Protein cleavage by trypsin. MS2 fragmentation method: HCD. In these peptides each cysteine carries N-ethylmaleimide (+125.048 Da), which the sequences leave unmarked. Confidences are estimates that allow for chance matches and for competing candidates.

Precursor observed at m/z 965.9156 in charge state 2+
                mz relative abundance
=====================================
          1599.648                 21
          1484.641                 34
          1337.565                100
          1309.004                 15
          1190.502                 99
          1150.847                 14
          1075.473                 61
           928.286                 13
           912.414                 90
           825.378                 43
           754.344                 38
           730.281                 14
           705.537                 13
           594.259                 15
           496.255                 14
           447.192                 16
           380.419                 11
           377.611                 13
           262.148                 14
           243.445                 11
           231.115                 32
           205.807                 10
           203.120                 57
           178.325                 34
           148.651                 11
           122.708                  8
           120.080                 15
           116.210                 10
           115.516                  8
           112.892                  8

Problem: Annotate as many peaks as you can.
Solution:
mz,ion
262.148,y2 +SR
496.255,y4 +SF
754.344,y7 +GNS
825.378,y8 +A
912.414,y9 +S
1075.473,y10 +Y
1190.502,y11 +D
1337.565,y12 +F
1484.641,y13 +F
1599.648,y14 +D
231.115,b2 +MV
447.192,b4 +TD
594.259,b5 +F
203.120,a2
120.080,imm(F)

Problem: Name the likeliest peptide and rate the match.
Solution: MVTDFFDYSAGNSSFSR (confidence 0.99)